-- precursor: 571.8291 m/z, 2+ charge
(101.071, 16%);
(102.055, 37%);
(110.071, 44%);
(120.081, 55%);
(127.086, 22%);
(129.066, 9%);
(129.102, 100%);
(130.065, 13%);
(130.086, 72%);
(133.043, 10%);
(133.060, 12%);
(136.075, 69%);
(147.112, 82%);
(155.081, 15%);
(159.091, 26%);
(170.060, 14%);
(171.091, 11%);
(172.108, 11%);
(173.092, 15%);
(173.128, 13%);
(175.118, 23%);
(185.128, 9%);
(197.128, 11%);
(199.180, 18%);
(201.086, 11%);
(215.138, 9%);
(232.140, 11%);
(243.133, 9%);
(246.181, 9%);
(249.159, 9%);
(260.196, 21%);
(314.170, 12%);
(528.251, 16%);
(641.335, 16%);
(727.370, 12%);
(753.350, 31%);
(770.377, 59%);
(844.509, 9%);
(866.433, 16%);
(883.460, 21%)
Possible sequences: {"[Carbamyl]-RQEALELIK": "medium"}
Observed mass: 1141.644 Da
Peak identities: imm Q 101.071 | imm E 102.055 | y1-H2O+ 129.102 | y1-NH3+ 130.086 | y1+ 147.112 | y2+ 260.196 | internal EAL 314.170 | b4+ 528.251 | b5+ 641.335 | b6-NH3+ 753.350 | b6+ 770.377 | b7-NH3+ 866.433 | b7+ 883.460

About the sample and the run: Sample species: Rattus norvegicus. Sample conditions: method: nanoLC-MS/MS, data-dependent acquisition, label-free. Protein cleavage by trypsin.